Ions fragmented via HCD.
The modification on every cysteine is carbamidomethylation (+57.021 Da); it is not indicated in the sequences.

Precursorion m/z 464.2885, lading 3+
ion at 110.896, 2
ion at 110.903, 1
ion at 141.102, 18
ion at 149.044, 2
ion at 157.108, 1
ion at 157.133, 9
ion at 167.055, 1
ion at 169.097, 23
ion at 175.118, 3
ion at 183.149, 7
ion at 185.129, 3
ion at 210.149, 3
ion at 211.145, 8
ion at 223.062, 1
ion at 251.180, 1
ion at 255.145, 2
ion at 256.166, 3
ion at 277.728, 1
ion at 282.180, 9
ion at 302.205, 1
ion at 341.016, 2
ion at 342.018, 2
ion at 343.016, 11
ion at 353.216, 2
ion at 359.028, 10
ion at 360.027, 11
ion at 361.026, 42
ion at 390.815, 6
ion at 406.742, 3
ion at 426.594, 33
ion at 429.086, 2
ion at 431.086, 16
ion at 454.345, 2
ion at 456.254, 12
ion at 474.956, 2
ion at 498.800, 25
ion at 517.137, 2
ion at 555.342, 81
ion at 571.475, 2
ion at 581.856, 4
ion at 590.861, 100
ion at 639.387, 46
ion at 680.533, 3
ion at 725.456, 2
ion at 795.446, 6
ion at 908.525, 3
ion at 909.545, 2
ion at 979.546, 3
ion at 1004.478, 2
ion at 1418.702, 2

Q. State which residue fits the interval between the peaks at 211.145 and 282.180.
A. Subtraction gives 71.035, which matches the residue mass of alanine (A) (71.037).

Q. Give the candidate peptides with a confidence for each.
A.
* LPALALSLRPSPR - high, 99%

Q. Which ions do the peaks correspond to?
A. 141.102 (int(PA-CO)), 157.108 (y1-H2O), 157.133 (int(AL-CO)), 169.097 (int(PA)), 175.118 (y1), 183.149 (a2), 185.129 (int(AL)), 211.145 (b2), 255.145 (y2-NH3), 256.166 (int(ALA)), 282.180 (b3), 353.216 (int(PALA)), 406.742 (y7++), 426.594 (y12+++), 456.254 (y4), 498.800 (y9++), 555.342 (y10++), 581.856 (y11-H2O++), 590.861 (y11++), 639.387 (y12++), 795.446 (y7-NH3), 908.525 (y8-NH3)